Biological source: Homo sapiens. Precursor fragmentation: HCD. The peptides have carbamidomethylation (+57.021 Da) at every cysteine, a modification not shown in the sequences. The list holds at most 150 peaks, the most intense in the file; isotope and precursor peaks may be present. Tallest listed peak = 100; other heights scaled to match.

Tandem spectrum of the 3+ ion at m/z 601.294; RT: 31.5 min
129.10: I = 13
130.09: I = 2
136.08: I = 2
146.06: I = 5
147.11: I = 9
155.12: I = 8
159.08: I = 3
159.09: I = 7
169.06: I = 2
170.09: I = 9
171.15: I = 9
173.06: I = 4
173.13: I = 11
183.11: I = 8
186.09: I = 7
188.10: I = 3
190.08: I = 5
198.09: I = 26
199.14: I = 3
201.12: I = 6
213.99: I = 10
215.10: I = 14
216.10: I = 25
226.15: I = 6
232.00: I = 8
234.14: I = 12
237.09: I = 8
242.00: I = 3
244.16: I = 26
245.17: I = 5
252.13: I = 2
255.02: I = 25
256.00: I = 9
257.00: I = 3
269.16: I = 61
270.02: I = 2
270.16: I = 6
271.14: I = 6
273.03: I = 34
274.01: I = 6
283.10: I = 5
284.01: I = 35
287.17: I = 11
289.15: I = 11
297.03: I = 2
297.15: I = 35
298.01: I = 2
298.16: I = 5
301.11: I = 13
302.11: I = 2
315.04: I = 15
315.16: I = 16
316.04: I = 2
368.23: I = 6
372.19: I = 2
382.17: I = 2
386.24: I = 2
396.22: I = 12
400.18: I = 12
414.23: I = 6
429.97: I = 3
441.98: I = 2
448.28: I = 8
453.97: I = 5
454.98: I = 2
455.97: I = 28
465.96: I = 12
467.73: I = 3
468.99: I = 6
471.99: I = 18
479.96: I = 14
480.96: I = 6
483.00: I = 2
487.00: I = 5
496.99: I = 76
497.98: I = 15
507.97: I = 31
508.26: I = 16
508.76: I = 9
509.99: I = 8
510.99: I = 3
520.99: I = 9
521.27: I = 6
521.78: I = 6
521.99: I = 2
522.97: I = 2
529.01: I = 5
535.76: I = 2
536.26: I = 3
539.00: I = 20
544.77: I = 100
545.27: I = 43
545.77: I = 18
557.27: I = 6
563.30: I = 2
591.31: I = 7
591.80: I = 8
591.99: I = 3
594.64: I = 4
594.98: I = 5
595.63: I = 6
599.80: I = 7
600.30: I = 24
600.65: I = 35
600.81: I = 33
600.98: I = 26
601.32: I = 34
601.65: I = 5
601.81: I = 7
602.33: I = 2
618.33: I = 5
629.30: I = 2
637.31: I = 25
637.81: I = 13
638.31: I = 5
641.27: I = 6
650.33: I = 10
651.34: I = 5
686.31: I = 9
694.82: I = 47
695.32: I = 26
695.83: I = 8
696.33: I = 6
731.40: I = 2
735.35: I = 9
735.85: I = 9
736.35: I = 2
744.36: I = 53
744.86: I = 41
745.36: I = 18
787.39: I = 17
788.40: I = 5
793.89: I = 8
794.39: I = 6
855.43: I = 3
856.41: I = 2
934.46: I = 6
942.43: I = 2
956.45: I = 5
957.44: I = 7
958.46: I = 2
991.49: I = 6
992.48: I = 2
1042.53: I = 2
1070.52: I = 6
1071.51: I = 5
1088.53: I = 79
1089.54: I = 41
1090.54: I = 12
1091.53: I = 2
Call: GGTVVDGQPGFHSDTLSK (prob. 99%)
Modifications: none
Formula: C77H120N22O28
Theoretical neutral mass: 1800.8642 Da
Explained intensity: 51%
Bonds covered: 13 of 17
Protein: YTH domain-containing family protein 1 (YTHDF1, Q9BYJ9)
Position in protein: 159-176
Taxon: Homo sapiens
Residues the ladder does not order: G1-T3, G7-Q8, T15-L16
Ion assignments:
147.11  y1
234.14  y2
448.28  y4
563.30  y5
650.33  y6
787.39  y7
934.46  y8
467.73  y8^2+
991.49  y9
1088.53  y10
544.77  y10^2+
637.31  y12^2+
694.82  y13^2+
744.36  y14^2+
793.89  y15^2+
216.10  b3
315.16  b4
414.23  b5
129.10  y1-H2O
130.09  y1-NH3
1070.52  y10-H2O
535.76  y10-H2O^2+
686.31  y13-NH3^2+
735.35  y14-H2O^2+
198.09  b3-H2O
297.15  b4-H2O
396.22  b5-H2O
188.10  a3
287.17  a4
386.24  a5
159.08  internal GT
171.15  internal VV-CO
173.06  internal DG
173.13  internal TV-CO
183.11  internal TV-H2O
186.09  internal GQ
199.14  internal VV
201.12  internal TV
215.10  internal VD
301.11  internal DGQ
400.18  internal VDGQ
641.27  internal PGFHSD
298.16  b4-H2O iso1
536.26  y10-H2O^2+ iso1
545.27  y10^2+ iso1
545.77  y10^2+ iso2
637.81  y12^2+ iso1
638.31  y12^2+ iso2
651.34  y6 iso1
695.32  y13^2+ iso1
695.83  y13^2+ iso2
696.33  y13^2+ iso3
735.85  y14-H2O^2+ iso1
736.35  y14-H2O^2+ iso2
744.86  y14^2+ iso1
745.36  y14^2+ iso2
788.40  y7 iso1
794.39  y15^2+ iso1
1071.51  y10-H2O iso1
1089.54  y10 iso1
1090.54  y10 iso2